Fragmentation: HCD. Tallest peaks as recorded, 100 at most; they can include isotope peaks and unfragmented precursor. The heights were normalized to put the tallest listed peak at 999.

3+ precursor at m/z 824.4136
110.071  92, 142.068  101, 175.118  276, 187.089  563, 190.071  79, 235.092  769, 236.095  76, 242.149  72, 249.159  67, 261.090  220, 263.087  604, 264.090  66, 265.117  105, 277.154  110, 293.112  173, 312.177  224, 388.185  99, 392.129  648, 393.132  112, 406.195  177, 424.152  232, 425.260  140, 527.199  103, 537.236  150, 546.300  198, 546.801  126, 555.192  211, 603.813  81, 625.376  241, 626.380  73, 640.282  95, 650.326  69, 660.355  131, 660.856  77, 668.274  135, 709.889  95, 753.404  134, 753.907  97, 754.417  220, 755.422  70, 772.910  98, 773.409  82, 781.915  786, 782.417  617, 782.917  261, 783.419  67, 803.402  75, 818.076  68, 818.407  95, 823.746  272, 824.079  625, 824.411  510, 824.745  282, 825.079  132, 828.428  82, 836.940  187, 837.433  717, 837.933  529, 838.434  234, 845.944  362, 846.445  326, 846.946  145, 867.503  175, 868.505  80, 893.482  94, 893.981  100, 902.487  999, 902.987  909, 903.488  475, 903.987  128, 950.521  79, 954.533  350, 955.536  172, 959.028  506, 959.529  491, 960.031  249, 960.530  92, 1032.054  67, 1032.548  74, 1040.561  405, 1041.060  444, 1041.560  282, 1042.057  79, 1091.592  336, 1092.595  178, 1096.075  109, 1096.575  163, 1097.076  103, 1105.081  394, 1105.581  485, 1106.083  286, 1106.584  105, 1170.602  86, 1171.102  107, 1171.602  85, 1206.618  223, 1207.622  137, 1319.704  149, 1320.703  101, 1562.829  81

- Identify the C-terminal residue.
  Arginine (R).

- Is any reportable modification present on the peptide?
  No, nothing to report.

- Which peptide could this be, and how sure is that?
  MMEYLLQGSVLDHSLESLIHR
Confidence: 0.99

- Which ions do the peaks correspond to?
  * 110.071 = Imm-H
* 175.118 = y1
* 235.092 = a2
* 236.095 = a2 13C
* 242.149 = LQ internal
* 249.159 = YL-CO internal
* 261.090 = ME internal
* 263.087 = b2
* 264.090 = b2 13C
* 265.117 = EY-CO internal
* 277.154 = YL internal
* 293.112 = EY internal
* 312.177 = y2
* 388.185 = EYL-H2O internal
* 392.129 = b3
* 393.132 = b3 13C
* 406.195 = EYL internal
* 424.152 = MEY internal
* 425.260 = y3
* 527.199 = a4
* 537.236 = MEYL internal
* 546.300 = y9²⁺
* 546.801 = y9²⁺ 13C
* 555.192 = b4
* 603.813 = y10²⁺
* 625.376 = y5
* 626.380 = y5 13C
* 640.282 = a5
* 660.355 = y11²⁺
* 660.856 = y11²⁺ 13C
* 668.274 = b5
* 709.889 = y12²⁺
* 753.404 = y13²⁺
* 753.907 = y13²⁺ 13C
* 754.417 = y6
* 755.422 = y6 13C
* 772.910 = y14-H2O²⁺
* 773.409 = y14-H2O²⁺ 13C
* 781.915 = y14²⁺
* 782.417 = y14²⁺ 13C
* 782.917 = y14²⁺ 13C2
* 783.419 = y14²⁺ 13C3
* 824.411 = p³⁺
* 824.745 = p³⁺ 13C
* 825.079 = p³⁺ 13C2
* 836.940 = y15-H2O²⁺
* 837.433 = y15-NH3²⁺
* 837.933 = y15-NH3²⁺ 13C
* 838.434 = y15-NH3²⁺ 13C2
* 845.944 = y15²⁺
* 846.445 = y15²⁺ 13C
* 846.946 = y15²⁺ 13C2
* 867.503 = y7
* 868.505 = y7 13C
* 893.482 = y16-H2O²⁺
* 893.981 = y16-H2O²⁺ 13C
* 902.487 = y16²⁺
* 902.987 = y16²⁺ 13C
* 903.488 = y16²⁺ 13C2
* 903.987 = y16²⁺ 13C3
* 950.521 = y17-NH3²⁺
* 954.533 = y8
* 955.536 = y8 13C
* 959.028 = y17²⁺
* 959.529 = y17²⁺ 13C
* 960.031 = y17²⁺ 13C2
* 960.530 = y17²⁺ 13C3
* 1032.054 = y18-NH3²⁺
* 1032.548 = y18-NH3²⁺ 13C
* 1040.561 = y18²⁺
* 1041.060 = y18²⁺ 13C
* 1041.560 = y18²⁺ 13C2
* 1042.057 = y18²⁺ 13C3
* 1091.592 = y9
* 1092.595 = y9 13C
* 1096.075 = y19-H2O²⁺
* 1096.575 = y19-NH3²⁺
* 1097.076 = y19-NH3²⁺ 13C
* 1105.081 = y19²⁺
* 1105.581 = y19²⁺ 13C
* 1106.083 = y19²⁺ 13C2
* 1106.584 = y19²⁺ 13C3
* 1170.602 = y20²⁺
* 1171.102 = y20²⁺ 13C
* 1171.602 = y20²⁺ 13C2
* 1206.618 = y10
* 1207.622 = y10 13C
* 1319.704 = y11
* 1320.703 = y11 13C
* 1562.829 = y14

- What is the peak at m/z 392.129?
  Identity of m/z 392.129: b3 - the first 3 residues (MME), charge 1+.

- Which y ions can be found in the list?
  y1, y2, y3, y5, y6, y7, y8, y9, y10, y11, y12, y13, y14, y15, y16, y17, y18, y19 and y20.

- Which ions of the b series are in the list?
  b2, b3, b4 and b5.